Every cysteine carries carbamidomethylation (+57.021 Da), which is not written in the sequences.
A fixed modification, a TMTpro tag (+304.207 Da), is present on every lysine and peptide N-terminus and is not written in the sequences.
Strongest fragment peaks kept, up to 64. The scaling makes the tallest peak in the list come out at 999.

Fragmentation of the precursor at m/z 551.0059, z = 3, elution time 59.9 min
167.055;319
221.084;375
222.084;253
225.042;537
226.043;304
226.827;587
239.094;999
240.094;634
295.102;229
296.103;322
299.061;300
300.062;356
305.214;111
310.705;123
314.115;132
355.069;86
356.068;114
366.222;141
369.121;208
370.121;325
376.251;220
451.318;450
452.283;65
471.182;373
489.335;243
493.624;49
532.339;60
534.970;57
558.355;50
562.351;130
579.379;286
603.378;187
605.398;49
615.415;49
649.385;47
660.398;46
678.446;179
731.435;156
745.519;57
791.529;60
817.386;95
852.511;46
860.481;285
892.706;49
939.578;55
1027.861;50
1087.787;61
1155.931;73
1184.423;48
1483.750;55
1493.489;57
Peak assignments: 451.318 is y1; 579.379 is y2; 678.446 is y3; 791.529 is y4; 376.251 is b1; 489.335 is b2; 603.378 is b3; 731.435 is b4; 860.481 is b5; 562.351 is y2-NH3; 305.214 is whole tag
Sequence: ALNQELVQK (prob. 99%)
Modifications: only the fixed ones
Calculated mass: 1649.9962 Da
Precursor mass error: -0.2 ppm
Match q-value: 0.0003
Protein match: Ribonuclease Y 2 (rny2, Q6ML54)
Protein positions: 137-145
Taxon: Bdellovibrio bacteriovorus
Order not fixed by the main ion series: none

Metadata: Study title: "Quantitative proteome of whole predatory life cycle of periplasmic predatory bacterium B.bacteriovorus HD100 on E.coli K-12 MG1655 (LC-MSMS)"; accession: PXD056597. Sample source (organism): Bdellovibrio bacteriovorus HD100. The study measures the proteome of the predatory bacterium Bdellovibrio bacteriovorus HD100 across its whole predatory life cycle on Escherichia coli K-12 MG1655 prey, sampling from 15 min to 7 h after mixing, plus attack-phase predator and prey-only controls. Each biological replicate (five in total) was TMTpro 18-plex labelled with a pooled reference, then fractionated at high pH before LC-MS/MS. Sample details: strain: HD100 and K-12 MG1655; material: cell pellet; genotype: wild type; medium: Ca/HEPES buffer. The enzyme used for digestion was trypsin. Measured on Orbitrap Fusion Lumos.